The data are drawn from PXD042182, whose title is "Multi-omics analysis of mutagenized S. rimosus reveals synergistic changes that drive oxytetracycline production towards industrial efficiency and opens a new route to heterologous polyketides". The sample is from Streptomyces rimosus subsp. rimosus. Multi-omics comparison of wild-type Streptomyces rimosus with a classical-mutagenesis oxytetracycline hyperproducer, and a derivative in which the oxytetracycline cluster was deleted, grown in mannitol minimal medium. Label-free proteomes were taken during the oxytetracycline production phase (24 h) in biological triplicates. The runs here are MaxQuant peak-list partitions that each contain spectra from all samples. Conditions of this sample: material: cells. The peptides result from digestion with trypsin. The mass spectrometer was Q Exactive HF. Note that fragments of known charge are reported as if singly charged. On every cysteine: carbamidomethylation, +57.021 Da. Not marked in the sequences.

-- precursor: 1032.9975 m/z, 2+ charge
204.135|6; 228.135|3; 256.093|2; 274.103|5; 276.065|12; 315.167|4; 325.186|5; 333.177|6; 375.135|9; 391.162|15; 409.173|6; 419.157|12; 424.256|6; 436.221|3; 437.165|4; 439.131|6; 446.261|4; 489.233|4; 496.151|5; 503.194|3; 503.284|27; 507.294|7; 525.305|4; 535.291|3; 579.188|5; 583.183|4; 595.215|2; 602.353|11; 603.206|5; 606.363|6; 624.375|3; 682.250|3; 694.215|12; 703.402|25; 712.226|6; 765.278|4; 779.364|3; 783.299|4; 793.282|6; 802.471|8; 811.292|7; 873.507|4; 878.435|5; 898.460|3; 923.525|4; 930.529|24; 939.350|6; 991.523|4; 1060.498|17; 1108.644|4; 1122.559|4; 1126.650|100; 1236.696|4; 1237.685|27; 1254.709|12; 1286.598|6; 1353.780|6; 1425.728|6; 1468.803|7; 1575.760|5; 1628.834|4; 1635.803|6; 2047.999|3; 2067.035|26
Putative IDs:
* ESGYCDVQPVGAVTVGLEGK (very strong, 99%)
PTMs: only the fixed ones
Chemical formula: C88H141N23O32S
Theoretical neutral mass: 2063.9834 Da
Error: -1.4 ppm
Intensity explained: 73%
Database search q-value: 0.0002
Protein: Dihydroorotase (pyrC, A0ABY3ZA97)
Species: Streptomyces rimosus
Neutral mass: 2063.980 Da
Stretches of unproven order: E1-G3, P9-V10, G19-K20
Fragment assignments: 204.135 [y2] | 228.135 [internal-VQ] | 256.093 [b3-18] | 274.103 [b3] | 276.065 [internal-CD] | 315.167 [y3-18] | 325.186 [internal-VQP] | 333.177 [y3] | 375.135 [internal-CDV] | 409.173 [a4] | 419.157 [b4-18] | 424.256 [internal-VQPV] | 437.165 [b4] | 439.131 [internal-YCD] | 446.261 [y4] | 496.151 [internal-GYCD] | 503.194 [internal-CDVQ] | 503.284 [y5] | 525.305 [internal-PVGAVT] | 579.188 [b5-18] | 602.353 [y6] | 694.215 [b6-18] | 703.402 [y7] | 712.226 [b6] | 783.299 [a7] | 793.282 [b7-18] | 802.471 [y8] | 811.292 [b7] | 873.507 [y9] | 930.529 [y10] | 939.350 [b8] | 1108.644 [y12-18] | 1126.650 [y12] | 1236.696 [y13-18] | 1237.685 [y13-17] | 1254.709 [y13] | 1353.780 [y14] | 1468.803 [y15] | 1628.834 [y16]